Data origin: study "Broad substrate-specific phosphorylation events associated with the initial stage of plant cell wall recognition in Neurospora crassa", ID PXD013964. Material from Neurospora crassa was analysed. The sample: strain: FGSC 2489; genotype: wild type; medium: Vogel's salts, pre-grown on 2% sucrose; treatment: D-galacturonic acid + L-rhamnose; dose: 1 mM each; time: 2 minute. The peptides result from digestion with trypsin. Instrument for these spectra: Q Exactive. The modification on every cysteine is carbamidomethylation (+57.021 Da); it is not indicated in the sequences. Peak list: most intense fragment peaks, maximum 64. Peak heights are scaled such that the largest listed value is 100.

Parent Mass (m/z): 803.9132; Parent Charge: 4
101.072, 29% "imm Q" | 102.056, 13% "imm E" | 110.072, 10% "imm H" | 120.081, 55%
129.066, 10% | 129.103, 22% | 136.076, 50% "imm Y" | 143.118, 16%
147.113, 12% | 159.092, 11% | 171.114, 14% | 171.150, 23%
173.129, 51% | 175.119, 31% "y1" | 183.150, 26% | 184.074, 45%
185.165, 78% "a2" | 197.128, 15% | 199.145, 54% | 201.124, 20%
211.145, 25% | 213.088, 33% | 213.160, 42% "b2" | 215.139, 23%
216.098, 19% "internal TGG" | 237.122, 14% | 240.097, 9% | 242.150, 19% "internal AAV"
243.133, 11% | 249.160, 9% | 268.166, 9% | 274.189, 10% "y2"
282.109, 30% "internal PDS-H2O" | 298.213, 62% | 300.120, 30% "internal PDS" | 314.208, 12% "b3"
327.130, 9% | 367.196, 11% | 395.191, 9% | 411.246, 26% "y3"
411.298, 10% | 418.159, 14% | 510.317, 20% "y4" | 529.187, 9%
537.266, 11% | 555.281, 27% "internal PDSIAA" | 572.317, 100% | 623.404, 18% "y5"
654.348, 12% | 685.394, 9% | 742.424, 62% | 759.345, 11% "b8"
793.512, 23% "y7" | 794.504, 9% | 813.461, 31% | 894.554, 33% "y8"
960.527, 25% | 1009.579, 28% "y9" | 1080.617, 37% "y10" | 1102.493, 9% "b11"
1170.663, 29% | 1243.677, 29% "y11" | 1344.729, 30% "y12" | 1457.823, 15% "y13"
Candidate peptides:
* IVTGGSDESQQPDSIAAVLTYADTGLLVHVR (confident, 99%)
Chemical formula: C139H226N38O49
Calculated mass: 3211.6361 Da
Precursor error: -3.9 ppm
Intensity explained: 43%
Cleavages seen: 16 of 30
From protein: NAD binding Rossmann fold oxidoreductase (NCU08882, Q7S754)
Residues: 214-244
Taxon: Neurospora crassa
Neutral mass: 3211.624 Da